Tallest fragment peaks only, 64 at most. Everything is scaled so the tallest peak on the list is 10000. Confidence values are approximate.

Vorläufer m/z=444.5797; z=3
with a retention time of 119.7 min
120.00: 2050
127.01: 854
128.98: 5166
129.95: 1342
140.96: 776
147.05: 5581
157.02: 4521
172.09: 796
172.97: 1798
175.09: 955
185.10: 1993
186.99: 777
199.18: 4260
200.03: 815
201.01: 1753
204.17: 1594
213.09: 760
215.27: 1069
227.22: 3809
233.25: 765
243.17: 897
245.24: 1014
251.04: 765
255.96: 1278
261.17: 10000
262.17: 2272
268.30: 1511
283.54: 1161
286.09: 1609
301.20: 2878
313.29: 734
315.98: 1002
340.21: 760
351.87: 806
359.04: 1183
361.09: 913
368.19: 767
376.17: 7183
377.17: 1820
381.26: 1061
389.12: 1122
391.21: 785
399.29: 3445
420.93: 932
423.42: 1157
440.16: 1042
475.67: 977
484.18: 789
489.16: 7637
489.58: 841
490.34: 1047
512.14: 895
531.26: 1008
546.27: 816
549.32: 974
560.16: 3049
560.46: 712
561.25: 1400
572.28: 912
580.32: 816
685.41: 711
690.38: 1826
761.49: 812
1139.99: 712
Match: LLLATMEALN(+0.98)GGK [98%]
PTMs: deamidation on N10; Calculated monoisotopic mass: 1330.7166 Da; Bond coverage: 9 of 12; Protein: Aldehyde dehydrogenase 1A1 (Aldh1a1, P24549); Taxon: Mus musculus; Neutral mass: 1330.717 Da; Stretches of unproven order: A4-T5, M6-E7
Fragment matches: y1 = 147.05 | y2 = 204.17 | y3 = 261.17 | y4 = 376.17 | y5 = 489.16 | y5 2+ = 245.24 | y6 = 560.16 | b2 = 227.22 | b3 = 340.21 | b5 = 512.14 | y1-H2O = 128.98 | y2-NH3 = 186.99 | y3-H2O = 243.17 | y4-NH3 = 359.04 | b6-H2O 2+ = 313.29 | a2 = 199.18 | y4 iso1 = 377.17

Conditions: Sample: Mus musculus. The sample was digested using trypsin. Fragment masses are of low resolution, good to about 0.5 m/z.